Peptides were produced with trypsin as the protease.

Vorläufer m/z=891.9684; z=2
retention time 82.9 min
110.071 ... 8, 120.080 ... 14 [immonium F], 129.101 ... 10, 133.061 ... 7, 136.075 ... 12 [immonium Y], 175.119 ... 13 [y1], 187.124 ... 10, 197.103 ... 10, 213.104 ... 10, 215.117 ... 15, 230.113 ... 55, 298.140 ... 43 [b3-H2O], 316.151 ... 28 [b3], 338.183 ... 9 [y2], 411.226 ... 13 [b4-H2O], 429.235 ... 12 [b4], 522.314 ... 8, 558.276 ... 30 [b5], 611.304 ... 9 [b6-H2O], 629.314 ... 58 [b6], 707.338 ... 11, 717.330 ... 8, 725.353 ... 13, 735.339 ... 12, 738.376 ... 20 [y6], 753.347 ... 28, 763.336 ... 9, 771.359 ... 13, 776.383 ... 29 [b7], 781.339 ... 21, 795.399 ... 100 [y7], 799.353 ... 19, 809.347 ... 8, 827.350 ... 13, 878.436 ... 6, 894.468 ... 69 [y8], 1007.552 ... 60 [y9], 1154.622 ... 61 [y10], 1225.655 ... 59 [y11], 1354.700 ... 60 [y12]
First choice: [Delta:H(2)C(2)]-TSTIEAFLVGSEALYR (confidence 90%)
PTMs: an acetaldehyde adduct on the N-terminus; Calculated monoisotopic mass: 1781.9200 Da; Error: +1.3 ppm; Matched intensity: 70%; Bonds covered: 10 of 15; Observed mass: 1781.922 Da; Stretches of unproven order: T1-T3, S11-L14